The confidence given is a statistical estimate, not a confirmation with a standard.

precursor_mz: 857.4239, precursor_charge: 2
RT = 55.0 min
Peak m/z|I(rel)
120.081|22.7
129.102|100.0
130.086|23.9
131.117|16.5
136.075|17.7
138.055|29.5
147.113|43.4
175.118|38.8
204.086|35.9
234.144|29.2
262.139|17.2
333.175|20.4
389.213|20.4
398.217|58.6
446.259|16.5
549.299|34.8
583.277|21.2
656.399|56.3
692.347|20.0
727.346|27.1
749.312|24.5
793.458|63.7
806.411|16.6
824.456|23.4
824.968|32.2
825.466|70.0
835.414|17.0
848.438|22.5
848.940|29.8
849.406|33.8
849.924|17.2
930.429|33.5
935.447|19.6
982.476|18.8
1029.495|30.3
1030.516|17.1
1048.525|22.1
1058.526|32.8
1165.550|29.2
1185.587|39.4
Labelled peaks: 147.113 is y(1) | 234.144 is y(2) | 549.299 is y(5) | 806.411 is y(8) | 935.447 is y(9) | 1048.525 is y(10) | 1185.587 is y(11) | 727.346 is y(13)++ | 398.217 is b(3) | 1165.550 is b(10) | 583.277 is b(10)++ | 129.102 is y(1)-H2O | 130.086 is y(1)-NH3 | 1030.516 is y(10)-H2O | 120.081 is immonium F
Ranked matches:
1) LFHMHLEGEAPFASK - 99%
Modifications: none
Theoretical neutral mass: 1712.8345 Da
Share of listed intensity explained: 41%
Bond coverage: 9 of 14
Protein: Acetyl-CoA hydrolase (A0A7M7QU47)
Protein positions: 96-110
Protein's organism: Nasonia vitripennis
Measured neutral mass: 1712.833 Da
Likely co-fragmented peptide: KQGGLGEM[+15.9949]QIPLLADK (2+), giving 262.139 is y(2) | 333.175 is y(3) | 446.259 is y(4) | 656.399 is y(6) | 1058.526 is b(10)

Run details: Organism(s): Nasonia vitripennis. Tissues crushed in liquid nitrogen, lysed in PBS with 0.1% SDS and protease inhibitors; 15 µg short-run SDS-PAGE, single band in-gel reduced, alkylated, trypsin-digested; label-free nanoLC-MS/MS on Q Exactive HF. The proteins had been digested by trypsin. Spectra from Q Exactive HF.